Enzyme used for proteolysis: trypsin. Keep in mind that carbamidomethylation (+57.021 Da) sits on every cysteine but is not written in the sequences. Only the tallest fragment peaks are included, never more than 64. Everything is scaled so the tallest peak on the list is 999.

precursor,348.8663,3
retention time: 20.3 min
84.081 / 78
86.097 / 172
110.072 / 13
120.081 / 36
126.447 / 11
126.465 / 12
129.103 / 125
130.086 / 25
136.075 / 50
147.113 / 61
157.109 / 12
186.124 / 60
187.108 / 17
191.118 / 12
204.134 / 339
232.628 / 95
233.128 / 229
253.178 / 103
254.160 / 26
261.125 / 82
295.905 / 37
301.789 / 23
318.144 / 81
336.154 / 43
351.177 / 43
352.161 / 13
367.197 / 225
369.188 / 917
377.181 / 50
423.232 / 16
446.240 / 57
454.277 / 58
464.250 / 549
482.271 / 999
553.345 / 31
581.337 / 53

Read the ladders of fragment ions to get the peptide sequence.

Precursor (3+) at m/z 348.8663: neutral mass 1043.577 Da.

y ladder (C-terminus first), start = water + proton (19.018):
y1 147.113: +128.095 = K
y2 204.134: +57.021 = G
y3 367.197: +163.063 = Y
y4 464.250: +97.053 = P
Intact peptide (MH+) less the final y ion: 580.33 = a gap that this step does not resolve

The b series is read from the N-terminus and starts from a proton (1.007):
b2 254.160: +253.153 = tentatively P + R, order unknown
b3 369.188: +115.028 = D
b4 482.271: +113.083 = L/I
b5 581.337: +99.066 = V

These steps get as far as {253.153}DLVPYGK, leaving the gaps open. Read L as L or I.

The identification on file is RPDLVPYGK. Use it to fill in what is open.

The gap of 253.153 is RP, calculated 253.154.
The whole peptide comes to 1043.576 Da, against 1043.577 measured.

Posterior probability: 0.99
Annotation:
immonium K-NH3: 84.081
immonium L/I: 86.097
y1-H2O: 129.103
y1-NH3: 130.086
immonium Y: 136.075
y1: 147.113
y2-H2O: 186.124
y2-NH3: 187.108
y2: 204.134
y4^2: 232.628
b4-NH3^2: 233.128
b2: 254.160
PY internal: 261.125
PYG internal: 318.144
b3-H2O: 351.177
b3-NH3: 352.161
y3: 367.197
b3: 369.188
y4-H2O: 446.240
a4: 454.277
y4: 464.250
b4: 482.271
a5: 553.345
b5: 581.337